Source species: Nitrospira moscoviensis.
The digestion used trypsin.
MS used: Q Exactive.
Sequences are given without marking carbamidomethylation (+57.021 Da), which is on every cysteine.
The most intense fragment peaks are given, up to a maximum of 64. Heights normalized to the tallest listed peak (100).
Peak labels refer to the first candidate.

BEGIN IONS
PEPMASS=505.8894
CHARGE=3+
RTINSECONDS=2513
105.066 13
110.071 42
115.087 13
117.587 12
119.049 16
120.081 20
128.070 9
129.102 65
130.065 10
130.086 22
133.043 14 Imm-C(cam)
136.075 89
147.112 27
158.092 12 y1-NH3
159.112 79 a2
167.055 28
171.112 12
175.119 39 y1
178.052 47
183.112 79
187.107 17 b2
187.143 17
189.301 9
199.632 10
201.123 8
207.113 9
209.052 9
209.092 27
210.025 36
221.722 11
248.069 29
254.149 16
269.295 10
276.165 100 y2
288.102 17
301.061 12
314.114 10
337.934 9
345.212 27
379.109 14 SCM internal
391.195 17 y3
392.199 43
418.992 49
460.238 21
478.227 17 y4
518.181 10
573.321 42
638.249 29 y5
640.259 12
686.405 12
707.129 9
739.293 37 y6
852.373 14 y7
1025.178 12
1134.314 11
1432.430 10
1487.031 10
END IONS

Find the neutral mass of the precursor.
With 1.00728 as the proton mass, (m/z − 1.00728) × 3 = 1514.646 Da.

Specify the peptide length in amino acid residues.
Residues: 13.

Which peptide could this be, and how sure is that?
1. SVSCMVITCSDTR	firm, 99%

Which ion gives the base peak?
Ion: y2. m/z: 276.165. Corresponds to the last 2 residues (TR), charge 1+.